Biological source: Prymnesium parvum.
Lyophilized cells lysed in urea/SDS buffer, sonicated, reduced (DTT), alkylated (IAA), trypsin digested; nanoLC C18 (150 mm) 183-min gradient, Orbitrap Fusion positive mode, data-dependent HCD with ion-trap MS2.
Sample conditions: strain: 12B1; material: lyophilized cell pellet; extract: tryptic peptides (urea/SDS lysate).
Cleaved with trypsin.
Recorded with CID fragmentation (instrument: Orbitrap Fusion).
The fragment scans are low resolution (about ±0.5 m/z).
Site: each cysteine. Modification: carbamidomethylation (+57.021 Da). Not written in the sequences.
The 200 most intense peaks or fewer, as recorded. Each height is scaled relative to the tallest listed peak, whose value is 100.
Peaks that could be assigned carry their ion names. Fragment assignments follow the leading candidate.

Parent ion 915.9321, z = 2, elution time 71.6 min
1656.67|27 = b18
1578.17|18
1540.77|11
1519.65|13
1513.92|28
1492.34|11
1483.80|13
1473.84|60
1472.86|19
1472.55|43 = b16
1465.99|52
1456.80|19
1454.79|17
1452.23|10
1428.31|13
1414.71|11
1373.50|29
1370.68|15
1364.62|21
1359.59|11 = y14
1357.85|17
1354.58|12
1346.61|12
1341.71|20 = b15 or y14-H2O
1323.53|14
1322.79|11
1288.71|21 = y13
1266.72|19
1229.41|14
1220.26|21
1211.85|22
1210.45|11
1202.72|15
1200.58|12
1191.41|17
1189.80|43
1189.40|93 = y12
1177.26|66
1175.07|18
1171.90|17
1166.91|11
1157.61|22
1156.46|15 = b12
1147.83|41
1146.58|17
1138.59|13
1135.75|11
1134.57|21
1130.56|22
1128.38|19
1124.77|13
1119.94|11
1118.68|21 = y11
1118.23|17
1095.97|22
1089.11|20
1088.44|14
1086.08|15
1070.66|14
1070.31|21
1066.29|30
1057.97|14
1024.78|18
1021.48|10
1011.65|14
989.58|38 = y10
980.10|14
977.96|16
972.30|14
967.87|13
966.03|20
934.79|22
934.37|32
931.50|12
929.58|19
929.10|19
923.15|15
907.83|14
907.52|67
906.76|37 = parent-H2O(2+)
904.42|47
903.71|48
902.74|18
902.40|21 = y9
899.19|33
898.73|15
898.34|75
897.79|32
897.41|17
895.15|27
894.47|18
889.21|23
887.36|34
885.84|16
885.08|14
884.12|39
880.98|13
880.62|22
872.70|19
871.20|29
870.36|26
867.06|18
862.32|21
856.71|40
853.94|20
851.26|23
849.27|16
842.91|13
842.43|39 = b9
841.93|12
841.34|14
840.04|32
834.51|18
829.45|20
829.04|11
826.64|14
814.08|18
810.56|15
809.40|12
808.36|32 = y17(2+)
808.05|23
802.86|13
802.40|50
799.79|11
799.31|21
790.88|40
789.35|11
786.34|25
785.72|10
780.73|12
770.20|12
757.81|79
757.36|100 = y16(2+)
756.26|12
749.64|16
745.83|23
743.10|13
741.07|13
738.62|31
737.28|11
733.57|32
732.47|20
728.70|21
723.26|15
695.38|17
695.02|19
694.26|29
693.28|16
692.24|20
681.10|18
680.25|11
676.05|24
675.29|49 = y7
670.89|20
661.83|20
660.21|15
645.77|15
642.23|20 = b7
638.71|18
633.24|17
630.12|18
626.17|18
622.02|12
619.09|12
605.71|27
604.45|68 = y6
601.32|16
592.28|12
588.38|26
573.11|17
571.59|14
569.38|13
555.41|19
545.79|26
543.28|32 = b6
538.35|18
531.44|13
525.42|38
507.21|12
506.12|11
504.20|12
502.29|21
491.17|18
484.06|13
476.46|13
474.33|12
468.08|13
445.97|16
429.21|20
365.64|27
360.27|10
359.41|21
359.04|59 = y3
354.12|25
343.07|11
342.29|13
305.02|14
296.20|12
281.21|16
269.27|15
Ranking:
- SETPGAVAESNLAGGMPSR	near certain, 99%
Elemental formula: C74H123N23O29S
Calculated mass: 1829.8578 Da
Precursor error: -4.4 ppm
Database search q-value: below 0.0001